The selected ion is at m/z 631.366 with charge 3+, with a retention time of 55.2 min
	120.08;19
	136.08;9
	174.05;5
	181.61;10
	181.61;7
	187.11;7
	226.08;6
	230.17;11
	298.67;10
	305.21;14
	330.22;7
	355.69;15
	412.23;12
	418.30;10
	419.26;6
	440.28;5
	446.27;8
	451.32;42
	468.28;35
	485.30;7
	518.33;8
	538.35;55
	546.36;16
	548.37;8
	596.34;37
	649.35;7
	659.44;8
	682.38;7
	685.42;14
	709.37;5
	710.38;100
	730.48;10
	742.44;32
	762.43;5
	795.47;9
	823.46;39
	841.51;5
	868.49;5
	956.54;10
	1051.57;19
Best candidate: [TMTpro]-YQNLIDVGFSK[TMTpro]
ID confidence: 0.99
Mods: a TMTpro tag on the N-terminus and a TMTpro tag on K11 | Molecular formula: C75[13C]14H140N16[15N]4O24 | Monoisotopic mass: 1891.0700 Da | Cleavages seen: 10 of 10 | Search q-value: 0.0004 | Organism: Homo sapiens | Precursor neutral mass: 1891.076 Da | Order not shown by the fragments: none
Peak labels: 710.38: b3+; 538.35: y2+; 451.32: y1+; 823.46: b4+; 596.34: b2+; 468.28: b1+; 742.44: y4+; 1051.57: b6+; 120.08: F immonium; 305.21: cleaved tag; 685.42: y3+; 956.54: y6+; 136.08: Y immonium; 795.47: a4+; 682.38: a3+; 440.28: a1+; 841.51: y5+

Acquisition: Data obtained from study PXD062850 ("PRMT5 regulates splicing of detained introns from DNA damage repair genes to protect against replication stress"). The specimen is from Homo sapiens. Conditions of this sample: material: Merkel cell carcinoma cells. The protease here was trypsin. Run on Orbitrap Eclipse, fragmented with HCD.